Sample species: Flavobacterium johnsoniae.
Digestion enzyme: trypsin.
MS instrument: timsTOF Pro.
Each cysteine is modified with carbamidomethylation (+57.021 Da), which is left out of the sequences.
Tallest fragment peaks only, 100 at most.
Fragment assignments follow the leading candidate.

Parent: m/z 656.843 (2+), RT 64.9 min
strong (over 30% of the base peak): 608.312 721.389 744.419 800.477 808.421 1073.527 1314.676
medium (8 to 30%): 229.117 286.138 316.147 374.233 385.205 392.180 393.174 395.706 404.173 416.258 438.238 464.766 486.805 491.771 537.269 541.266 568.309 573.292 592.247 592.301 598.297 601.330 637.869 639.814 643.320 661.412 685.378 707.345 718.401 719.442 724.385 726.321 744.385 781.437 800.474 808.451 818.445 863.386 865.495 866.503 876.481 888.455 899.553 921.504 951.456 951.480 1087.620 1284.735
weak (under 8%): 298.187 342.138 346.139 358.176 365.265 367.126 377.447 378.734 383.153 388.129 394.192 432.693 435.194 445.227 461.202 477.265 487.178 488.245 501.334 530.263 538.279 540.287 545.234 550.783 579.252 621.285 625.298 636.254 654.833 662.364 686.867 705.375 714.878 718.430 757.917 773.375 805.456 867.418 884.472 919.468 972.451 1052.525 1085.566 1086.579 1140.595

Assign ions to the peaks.
y7 (808.421), y6 (721.389), y5 (608.312), y7-64 (744.419), b3 (392.180), y8 (921.504), b5 (592.301), b2 (229.117), y7-18(2+) (395.706), y3 (374.233), b6 (705.375), b9 (1052.525)

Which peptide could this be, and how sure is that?
LDYLSLSM(+15.99)INK
Confidence: 0.99

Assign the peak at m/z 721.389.
The peak at m/z 721.389 belongs to y6, i.e. the last 6 residues (LSMINK), charge 1+.